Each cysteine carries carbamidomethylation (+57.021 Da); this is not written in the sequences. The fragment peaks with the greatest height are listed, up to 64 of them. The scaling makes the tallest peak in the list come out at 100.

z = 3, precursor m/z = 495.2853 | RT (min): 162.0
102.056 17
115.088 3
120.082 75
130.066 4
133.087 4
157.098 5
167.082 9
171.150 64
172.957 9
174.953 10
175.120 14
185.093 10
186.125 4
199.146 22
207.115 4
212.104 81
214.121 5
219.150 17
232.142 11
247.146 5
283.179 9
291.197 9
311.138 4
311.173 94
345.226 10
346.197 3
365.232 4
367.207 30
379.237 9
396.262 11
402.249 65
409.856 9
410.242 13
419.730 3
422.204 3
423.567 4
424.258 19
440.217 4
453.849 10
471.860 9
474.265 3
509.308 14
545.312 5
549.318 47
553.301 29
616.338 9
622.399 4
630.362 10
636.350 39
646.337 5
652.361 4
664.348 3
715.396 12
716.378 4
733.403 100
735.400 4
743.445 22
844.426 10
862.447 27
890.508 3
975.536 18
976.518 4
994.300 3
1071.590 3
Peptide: VVPNVIEPSFGLGR
Estimated probability: 99%
Mods: none; Precursor mass error: +9.8 ppm; Backbone bonds with an ion: 11 of 13; Order not fixed by the main ion series: P3-N4
Ion assignments:
102.06  E immonium
120.08  F immonium
157.10  PS-CO internal
167.08  PS-H2O internal
171.15  a(2)
175.12  y(1)
185.09  PS internal
186.13  NV-CO internal
199.15  b(2)
212.10  PN internal
214.12  NV internal
232.14  y(2)
311.17  VPN internal
345.23  y(3)
367.21  y(7)(2+)
402.25  y(4)
410.24  b(4)
424.26  PNVI internal
509.31  b(5)
549.32  y(5)
553.30  PNVIE internal
622.40  b(6)
636.35  y(6)
715.40  y(7)-H2O
716.38  y(7)-NH3
733.40  y(7)
862.45  y(8)
975.54  y(9)

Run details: The sample analysed here came from Homo sapiens. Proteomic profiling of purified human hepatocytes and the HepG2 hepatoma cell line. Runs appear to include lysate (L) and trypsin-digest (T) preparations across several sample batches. Fragmented by HCD.